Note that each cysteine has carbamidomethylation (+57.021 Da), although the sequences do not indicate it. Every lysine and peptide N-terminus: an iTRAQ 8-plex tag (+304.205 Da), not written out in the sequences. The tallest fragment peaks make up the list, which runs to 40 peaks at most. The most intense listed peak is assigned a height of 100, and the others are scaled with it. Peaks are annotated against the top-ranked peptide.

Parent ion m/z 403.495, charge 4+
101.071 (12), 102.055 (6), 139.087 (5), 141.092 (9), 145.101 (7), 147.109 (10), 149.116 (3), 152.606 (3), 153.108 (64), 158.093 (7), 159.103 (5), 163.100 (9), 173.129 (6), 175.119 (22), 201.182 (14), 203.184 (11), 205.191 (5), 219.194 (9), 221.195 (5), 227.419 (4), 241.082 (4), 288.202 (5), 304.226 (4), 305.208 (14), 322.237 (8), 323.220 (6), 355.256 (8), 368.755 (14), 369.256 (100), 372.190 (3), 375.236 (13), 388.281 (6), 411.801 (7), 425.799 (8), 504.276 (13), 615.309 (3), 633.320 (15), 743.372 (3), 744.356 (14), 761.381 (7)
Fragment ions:
m/z 369.256: b1 2+
m/z 175.119: y1
m/z 633.320: y5
m/z 744.356: y6-NH3
m/z 375.236: y3
m/z 504.276: y4
m/z 101.071: Q immonium
m/z 425.799: b2 2+
m/z 158.093: y1-NH3
m/z 761.381: y6
m/z 102.055: E immonium
m/z 288.202: y2
m/z 372.190: y6-H2O 2+
m/z 615.309: y5-H2O
m/z 743.372: y6-H2O
Candidate: KIQEESLR
Posterior probability: 0.99
Formula: C56[13C]14H123N19[15N]2O21
Matched intensity: 49%
Cleavages seen: 7 of 7
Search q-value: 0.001
Stretches of unproven order: none

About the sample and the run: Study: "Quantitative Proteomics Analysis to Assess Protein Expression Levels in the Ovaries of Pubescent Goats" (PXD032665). Source species: Capra hircus. Sample details: strain: Anhui white goat; material: ovary; itraq mix: prepubertal and pubertal ovaries. Proteins were digested with trypsin. The mass spectrometer was Q Exactive HF.